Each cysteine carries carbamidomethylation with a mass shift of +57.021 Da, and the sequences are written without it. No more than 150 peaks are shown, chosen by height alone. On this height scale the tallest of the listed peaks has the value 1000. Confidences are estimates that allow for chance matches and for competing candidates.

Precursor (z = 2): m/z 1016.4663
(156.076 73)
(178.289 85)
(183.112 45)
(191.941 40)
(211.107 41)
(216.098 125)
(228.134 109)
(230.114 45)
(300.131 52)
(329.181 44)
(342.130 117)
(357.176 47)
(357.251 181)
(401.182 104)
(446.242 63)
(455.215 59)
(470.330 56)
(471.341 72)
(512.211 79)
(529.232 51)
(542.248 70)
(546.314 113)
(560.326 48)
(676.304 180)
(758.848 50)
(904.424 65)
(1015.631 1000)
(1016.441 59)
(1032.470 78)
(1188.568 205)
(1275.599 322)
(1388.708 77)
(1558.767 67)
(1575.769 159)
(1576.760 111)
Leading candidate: SQSPEDLSGVQEVFQTSGH - 0.99
Calculated mass: 2030.9181 Da; Intensity explained: 45%; Bonds covered: 11 of 18; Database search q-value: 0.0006; Protein match: Proliferation marker protein Ki-67 (Mki67, E9PVX6); Species: Mus musculus; Order not shown by the fragments: S1-Q2, S3-E5, G9-V10, E12-V13, F14-Q15, S17-G18
Annotation:
156.08,y1
300.13,y3
401.18,y4
676.30,y6
904.42,y8
1032.47,y9
1188.57,y11
1275.60,y12
1388.71,y13
216.10,b2
529.23,b5
512.21,y5-NH3
228.13,int VQ
230.11,int QT
342.13,int PED
357.18,int VQE
455.22,int PEDL
542.25,int PEDLS

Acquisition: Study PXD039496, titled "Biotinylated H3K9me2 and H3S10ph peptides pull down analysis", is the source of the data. Material from Mus musculus was analysed. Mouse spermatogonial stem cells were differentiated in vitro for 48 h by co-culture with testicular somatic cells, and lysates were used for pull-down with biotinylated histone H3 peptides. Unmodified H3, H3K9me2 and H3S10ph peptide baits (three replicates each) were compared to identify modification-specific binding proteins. Sample details: strain: EGFP-SSC cell line; material: spermatogonial stem cell lysate; treatment: H3S10ph peptide bait; time: 48 h differentiation co-culture; extract: biotin-streptavidin peptide pull-down, on-bead digest. The protein sample was treated with trypsin for digestion. The data come from Orbitrap Fusion Lumos. Processing: isotope clusters collapsed and converted to charge 1; other peaks left as measured.